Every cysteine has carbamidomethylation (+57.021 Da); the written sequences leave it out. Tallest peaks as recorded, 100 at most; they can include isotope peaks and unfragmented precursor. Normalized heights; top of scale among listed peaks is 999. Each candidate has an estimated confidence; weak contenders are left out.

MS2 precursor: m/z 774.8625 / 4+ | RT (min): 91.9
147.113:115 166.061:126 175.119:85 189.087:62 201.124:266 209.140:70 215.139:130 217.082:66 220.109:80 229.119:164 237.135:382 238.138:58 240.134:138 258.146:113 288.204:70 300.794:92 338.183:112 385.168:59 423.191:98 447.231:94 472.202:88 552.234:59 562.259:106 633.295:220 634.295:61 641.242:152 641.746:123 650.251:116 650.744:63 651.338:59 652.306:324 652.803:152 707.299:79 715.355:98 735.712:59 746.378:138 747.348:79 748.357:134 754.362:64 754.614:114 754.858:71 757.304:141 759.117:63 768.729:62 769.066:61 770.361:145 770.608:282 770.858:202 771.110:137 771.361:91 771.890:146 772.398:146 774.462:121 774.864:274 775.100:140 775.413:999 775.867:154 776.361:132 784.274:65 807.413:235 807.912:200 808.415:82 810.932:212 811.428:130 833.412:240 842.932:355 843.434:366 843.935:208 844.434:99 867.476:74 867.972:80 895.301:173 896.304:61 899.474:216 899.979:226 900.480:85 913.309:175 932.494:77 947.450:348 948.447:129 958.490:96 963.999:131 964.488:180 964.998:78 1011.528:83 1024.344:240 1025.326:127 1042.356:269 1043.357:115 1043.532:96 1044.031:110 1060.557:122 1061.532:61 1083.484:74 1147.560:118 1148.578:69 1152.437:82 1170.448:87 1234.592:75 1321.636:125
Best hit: ESGDHEEEEKEIAALEGERPLPVEM[Oxidation]EK
How sure: 0.99
Bond coverage: 15 of 26 | Species: Rattus norvegicus | Order taken from the database: E1-S2, G3-E7, E16-R19, P20-L21, P22-V23, M25-E26
Peak labels: 147.113 is y1+, 189.087 is a2+, 217.082 is b2+, 258.146 is y2-H2O+, 423.191 is y3+, 552.234 is y4+, 633.295 is y5-H2O+, 634.295 is y5-H2O+ isotope, 641.242 is b11-H2O++, 641.746 is b11-H2O++ isotope, 650.251 is b11++, 715.355 is y12++, 748.357 is y6+, 770.361 is parent-H2O++++, 770.608 is parent-NH3++++, 770.858 is parent-NH3++++ isotope, 771.110 is parent-NH3++++ 2nd isotope, 771.361 is parent-NH3++++ 3rd isotope, 771.890 is y13++, 772.398 is y13++ isotope, 774.864 is parent++++, 775.413 is y14-CH4SO++, 784.274 is b7+, 807.413 is y14++, 807.912 is y14++ isotope, 808.415 is y14++ 2nd isotope, 810.932 is y15-CH4SO++, 811.428 is y15-CH4SO++ isotope, 842.932 is y15++, 843.434 is y15++ isotope, 843.935 is y15++ 2nd isotope, 844.434 is y15++ 3rd isotope, 867.476 is y16-CH4SO++, 867.972 is y16-CH4SO++ isotope, 895.301 is b8-H2O+, 896.304 is b8-H2O+ isotope, 899.474 is y16++, 899.979 is y16++ isotope, 900.480 is y16++ 2nd isotope, 913.309 is b8+, 958.490 is y8+, 963.999 is y17++, 1024.344 is b9-H2O+, 1042.356 is b9+, 1043.357 is b9+ isotope, 1148.578 is y20-NH3++, 1152.437 is b10-H2O+, 1170.448 is b10+

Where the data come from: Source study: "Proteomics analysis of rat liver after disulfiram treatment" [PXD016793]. Species sampled: Rattus norvegicus. Proteolysis was carried out with trypsin. Mass spectrometer: Q Exactive. Fragmentation method: HCD.